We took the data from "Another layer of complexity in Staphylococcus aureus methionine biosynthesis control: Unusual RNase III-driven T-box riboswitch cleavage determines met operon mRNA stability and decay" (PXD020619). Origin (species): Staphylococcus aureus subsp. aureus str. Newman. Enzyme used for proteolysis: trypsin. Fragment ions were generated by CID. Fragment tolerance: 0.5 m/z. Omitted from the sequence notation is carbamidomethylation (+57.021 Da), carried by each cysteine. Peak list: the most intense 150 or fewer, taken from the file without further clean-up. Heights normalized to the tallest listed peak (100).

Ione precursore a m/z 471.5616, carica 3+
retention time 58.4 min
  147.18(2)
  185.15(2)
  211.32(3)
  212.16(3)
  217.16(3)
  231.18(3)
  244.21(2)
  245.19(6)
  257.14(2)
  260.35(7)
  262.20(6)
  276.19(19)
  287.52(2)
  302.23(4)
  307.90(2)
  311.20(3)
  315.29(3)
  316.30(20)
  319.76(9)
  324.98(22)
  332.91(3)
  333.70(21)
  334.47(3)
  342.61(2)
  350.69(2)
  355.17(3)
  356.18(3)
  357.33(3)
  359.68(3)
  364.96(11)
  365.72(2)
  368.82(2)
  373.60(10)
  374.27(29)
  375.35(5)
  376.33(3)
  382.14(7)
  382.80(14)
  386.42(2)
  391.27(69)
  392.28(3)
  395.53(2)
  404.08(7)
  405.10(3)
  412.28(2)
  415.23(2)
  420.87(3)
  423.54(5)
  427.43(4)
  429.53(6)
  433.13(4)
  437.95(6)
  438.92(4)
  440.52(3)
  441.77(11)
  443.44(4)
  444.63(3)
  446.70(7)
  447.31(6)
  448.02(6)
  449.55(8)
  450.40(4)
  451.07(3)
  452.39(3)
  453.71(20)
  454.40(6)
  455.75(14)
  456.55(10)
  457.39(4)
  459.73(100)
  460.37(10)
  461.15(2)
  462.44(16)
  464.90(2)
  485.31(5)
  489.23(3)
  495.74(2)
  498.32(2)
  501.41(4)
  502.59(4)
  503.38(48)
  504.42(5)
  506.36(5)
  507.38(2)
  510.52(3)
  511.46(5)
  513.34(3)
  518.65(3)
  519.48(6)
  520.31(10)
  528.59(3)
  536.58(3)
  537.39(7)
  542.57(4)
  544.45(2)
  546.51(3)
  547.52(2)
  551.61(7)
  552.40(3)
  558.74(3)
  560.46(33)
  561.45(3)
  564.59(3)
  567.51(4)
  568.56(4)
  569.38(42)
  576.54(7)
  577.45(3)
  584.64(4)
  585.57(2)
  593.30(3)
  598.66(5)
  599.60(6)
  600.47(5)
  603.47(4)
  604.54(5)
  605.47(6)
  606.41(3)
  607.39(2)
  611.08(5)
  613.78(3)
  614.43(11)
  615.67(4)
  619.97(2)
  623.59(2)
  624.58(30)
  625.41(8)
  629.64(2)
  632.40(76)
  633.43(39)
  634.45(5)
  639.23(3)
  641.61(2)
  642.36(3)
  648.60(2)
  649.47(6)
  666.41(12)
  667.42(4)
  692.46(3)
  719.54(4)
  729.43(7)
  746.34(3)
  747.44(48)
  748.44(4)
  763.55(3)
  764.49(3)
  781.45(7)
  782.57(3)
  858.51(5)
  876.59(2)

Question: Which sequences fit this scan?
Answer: FKFNEDEENLK (secure)

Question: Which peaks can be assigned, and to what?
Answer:
147.18	y1
276.19	b2
324.98	b5-H2O^2
333.70	b5^2
374.27	y3
375.35	y3 13C
391.27	b6^2
455.75	b7^2
503.38	y4
504.42	y4 13C
520.31	b8^2 or b4-NH3
537.39	b4
560.46	y9-H2O^2
569.38	y9^2
614.43	y5-H2O
632.40	y5
666.41	b5
667.42	b5 13C
747.44	y6
748.44	y6 13C
781.45	b6
782.57	b6 13C

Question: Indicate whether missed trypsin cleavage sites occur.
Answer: Yes, 1; the enzyme did not cut after K2.

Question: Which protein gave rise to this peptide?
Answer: ATP-dependent Clp protease ATP-binding subunit ClpX (clpX, A6QHK8), residues 2 to 12.